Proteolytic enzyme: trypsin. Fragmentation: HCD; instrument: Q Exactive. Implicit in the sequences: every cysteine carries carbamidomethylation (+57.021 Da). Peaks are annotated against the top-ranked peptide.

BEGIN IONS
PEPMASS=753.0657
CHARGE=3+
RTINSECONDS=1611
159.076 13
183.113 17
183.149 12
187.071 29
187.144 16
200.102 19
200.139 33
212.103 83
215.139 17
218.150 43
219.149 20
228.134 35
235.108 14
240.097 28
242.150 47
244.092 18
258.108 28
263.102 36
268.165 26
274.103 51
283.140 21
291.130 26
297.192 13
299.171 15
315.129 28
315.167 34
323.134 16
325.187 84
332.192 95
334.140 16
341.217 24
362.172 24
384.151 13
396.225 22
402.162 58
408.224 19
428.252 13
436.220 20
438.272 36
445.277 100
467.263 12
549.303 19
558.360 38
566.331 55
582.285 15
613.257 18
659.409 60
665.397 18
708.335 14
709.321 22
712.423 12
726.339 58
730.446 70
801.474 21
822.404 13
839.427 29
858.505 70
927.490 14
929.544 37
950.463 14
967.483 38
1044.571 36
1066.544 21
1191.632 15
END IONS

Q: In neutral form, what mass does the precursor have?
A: Neutral mass: 2256.175 Da; formula: (m/z − 1.00728) × 3.

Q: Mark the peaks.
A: 218.150 y2 | 332.192 y3 | 445.277 y4 | 558.360 y5 | 659.409 y6 | 730.446 y7 | 801.474 y8 | 858.505 y9 | 929.544 y10 | 1044.571 y11 | 1191.632 y12 | 274.103 b3 | 402.162 b4 | 613.257 b6 | 726.339 b7 | 839.427 b8 | 967.483 b9 | 1066.544 b10 | 200.139 y2-H2O | 315.167 y3-NH3 | 428.252 y4-NH3 | 384.151 b4-H2O | 708.335 b7-H2O | 709.321 b7-NH3 | 822.404 b8-NH3 | 950.463 b9-NH3 | 159.076 internal GE-CO | 187.071 internal GE | 187.144 internal TI-CO | 200.102 internal AGA | 212.103 internal PN | 215.139 internal TI | 228.134 internal NI | 235.108 internal FD-CO | 240.097 internal EQ-H2O | 242.150 internal LQ | 244.092 internal DAG | 258.108 internal EQ | 263.102 internal FD | 299.171 internal INA | 315.129 internal GEQ | 325.187 internal PNI | 334.140 internal FDA | 341.217 internal NIL | 362.172 internal VFD | 438.272 internal PNIL | 566.331 internal PNILQ | 665.397 internal PNILQV

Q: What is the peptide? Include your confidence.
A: SGEQPNILQVFDAGAATIINAK
Certainty: 99%